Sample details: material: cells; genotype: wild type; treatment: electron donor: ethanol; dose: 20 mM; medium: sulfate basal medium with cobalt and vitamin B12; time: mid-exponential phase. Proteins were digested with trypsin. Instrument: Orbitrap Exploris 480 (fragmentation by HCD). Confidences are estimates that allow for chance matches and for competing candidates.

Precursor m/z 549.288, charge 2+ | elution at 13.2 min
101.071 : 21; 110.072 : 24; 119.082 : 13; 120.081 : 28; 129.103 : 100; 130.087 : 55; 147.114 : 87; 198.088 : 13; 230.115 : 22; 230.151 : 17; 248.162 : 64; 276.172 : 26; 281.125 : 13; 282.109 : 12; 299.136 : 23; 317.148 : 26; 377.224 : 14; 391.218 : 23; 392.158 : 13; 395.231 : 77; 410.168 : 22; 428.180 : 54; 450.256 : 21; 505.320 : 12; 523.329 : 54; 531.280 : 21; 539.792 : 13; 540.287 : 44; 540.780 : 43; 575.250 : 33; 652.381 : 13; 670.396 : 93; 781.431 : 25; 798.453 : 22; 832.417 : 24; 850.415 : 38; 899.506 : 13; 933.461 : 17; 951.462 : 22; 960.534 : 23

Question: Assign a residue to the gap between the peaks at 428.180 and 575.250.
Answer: gap=147.070; residue=phenylalanine (F); residue mass=147.068

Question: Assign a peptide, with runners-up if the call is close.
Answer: [-17.0265]-QSTQFKFTK (very high)

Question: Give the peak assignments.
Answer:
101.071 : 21 immonium Q; 110.072 : 24 unknown; 119.082 : 13 unknown; 120.081 : 28 immonium F; 129.103 : 100 y1-H2O; 130.087 : 55 y1-NH3; 147.114 : 87 y1; 198.088 : 13 unknown; 230.115 : 22 int TQ; 230.151 : 17 y2-H2O; 248.162 : 64 y2; 276.172 : 26 int FK; 281.125 : 13 unknown; 282.109 : 12 b3-H2O; 299.136 : 23 int STQ-H2O; 317.148 : 26 int STQ; 377.224 : 14 y3-H2O; 391.218 : 23 y6-NH3++; 392.158 : 13 unknown; 395.231 : 77 y3; 410.168 : 22 b4-H2O; 428.180 : 54 b4; 450.256 : 21 y7++; 505.320 : 12 y4-H2O; 523.329 : 54 y4; 531.280 : 21 unknown; 539.792 : 13 unknown; 540.287 : 44 p-H2O++; 540.780 : 43 p-NH3++; 575.250 : 33 b5; 652.381 : 13 y5-H2O; 670.396 : 93 y5; 781.431 : 25 y6-NH3; 798.453 : 22 y6; 832.417 : 24 unknown; 850.415 : 38 b7; 899.506 : 13 y7; 933.461 : 17 b8-H2O; 951.462 : 22 b8; 960.534 : 23 unknown

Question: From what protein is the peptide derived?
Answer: Dissimilatory-type sulfite reductase subunit beta (dsrB, A0A4P6HUH6, Solidesulfovibrio carbinolicus), residues 375 to 383.